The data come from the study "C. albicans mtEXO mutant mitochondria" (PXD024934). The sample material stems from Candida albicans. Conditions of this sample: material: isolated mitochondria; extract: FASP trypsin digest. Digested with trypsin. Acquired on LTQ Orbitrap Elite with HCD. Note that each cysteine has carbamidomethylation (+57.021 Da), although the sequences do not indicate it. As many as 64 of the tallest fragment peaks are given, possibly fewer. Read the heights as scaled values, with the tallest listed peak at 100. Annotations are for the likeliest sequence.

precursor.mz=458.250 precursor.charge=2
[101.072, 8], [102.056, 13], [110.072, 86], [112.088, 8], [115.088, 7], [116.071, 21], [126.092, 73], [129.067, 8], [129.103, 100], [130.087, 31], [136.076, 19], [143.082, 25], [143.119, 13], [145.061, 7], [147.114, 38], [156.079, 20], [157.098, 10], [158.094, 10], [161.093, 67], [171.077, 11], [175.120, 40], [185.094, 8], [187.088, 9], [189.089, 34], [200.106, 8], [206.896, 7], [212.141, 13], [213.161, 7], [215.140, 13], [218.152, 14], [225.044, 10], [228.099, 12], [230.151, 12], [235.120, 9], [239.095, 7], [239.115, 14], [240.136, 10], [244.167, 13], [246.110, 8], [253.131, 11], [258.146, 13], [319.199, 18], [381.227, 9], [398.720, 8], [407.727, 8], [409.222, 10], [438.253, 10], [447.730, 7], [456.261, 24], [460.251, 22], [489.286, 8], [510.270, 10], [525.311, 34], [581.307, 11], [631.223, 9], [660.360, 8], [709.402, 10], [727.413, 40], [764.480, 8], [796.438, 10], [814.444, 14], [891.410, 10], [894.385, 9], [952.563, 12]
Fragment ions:
immonium H	110.07
y1-H2O	129.10
y1-NH3	130.09
y1	147.11
a2	161.09
b2-H2O	171.08
b2	189.09
y2	218.15
b3-H2O	228.10
b3	246.11
y3	319.20
y8-H2O²⁺	398.72
y8²⁺	407.73
int(GTIH)	409.22
y4-H2O	438.25
y4	456.26
y7-H2O	709.40
y7	727.41
y8-H2O	796.44
y8	814.44
Proposed peptide: TSGTIHTAK (secure, 99%)
Matched intensity: 48%
Cleavages seen: 7 of 8
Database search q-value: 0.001
Observed mass: 914.485 Da
Peptide ends: one end was not made by the enzyme
Order not fixed by the main ion series: T4-I5